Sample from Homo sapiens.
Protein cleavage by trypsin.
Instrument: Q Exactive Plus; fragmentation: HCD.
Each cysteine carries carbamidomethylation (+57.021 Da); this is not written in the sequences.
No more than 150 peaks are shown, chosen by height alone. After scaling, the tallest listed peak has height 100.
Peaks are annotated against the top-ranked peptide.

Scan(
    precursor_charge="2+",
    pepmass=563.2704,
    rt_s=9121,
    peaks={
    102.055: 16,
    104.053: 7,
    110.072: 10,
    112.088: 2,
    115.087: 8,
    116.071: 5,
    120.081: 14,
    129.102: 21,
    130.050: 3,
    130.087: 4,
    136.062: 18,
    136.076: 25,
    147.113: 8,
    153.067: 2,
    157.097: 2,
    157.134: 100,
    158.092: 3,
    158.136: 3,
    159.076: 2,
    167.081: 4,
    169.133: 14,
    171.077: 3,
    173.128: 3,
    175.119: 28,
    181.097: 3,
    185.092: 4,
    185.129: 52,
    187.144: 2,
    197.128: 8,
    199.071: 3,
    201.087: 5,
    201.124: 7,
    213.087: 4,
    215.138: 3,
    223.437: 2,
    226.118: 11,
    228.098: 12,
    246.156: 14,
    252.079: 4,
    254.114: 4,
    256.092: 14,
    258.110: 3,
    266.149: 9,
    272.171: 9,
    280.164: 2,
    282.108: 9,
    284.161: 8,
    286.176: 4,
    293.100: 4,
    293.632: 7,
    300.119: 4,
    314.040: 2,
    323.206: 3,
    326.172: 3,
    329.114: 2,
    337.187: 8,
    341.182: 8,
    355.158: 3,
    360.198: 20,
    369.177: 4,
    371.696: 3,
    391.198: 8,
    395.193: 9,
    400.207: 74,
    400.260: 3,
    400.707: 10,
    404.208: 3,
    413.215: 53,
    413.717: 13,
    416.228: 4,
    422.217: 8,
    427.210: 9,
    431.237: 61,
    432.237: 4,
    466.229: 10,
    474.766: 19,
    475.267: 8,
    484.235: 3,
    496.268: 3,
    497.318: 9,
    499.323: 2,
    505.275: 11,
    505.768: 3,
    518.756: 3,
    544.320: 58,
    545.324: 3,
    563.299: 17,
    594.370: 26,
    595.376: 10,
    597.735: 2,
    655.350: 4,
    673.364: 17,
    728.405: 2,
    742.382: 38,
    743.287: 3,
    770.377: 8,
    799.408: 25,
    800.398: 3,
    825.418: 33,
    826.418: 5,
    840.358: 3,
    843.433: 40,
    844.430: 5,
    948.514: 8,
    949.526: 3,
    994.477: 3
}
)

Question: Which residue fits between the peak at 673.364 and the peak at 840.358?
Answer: The peaks are 166.994 apart, matching serine (S) with phosphorylation with residue mass 166.998.

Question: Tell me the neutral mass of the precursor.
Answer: 1124.526 Da. Working: subtract the proton mass 1.00728 from the m/z, then multiply by 2.

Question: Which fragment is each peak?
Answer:
* 175.119 = y1
* 246.156 = y2
* 360.198 = y3
* 431.237 = y4
* 544.320 = y5
* 673.364 = y6
* 337.187 = y6++
* 840.358 = y7
* 185.129 = b2
* 286.176 = b3
* 158.092 = y1-NH3
* 655.350 = y6-H2O
* 742.382 = y7-H3PO4
* 371.696 = y7-H3PO4++
* 843.433 = y8-H3PO4
* 422.217 = y8-H3PO4++
* 157.134 = a2
* 187.144 = LT-CO internal
* 197.128 = LT-H2O internal
* 215.138 = LT internal
* 102.055 = imm. E
* 112.088 = imm. R-NH3
* 158.136 = a2 M+1
* 432.237 = y4 M+1
* 545.324 = y5 M+1
* 844.430 = y8-H3PO4 M+1

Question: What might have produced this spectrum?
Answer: ALTS(ph)ELANAR (0.99)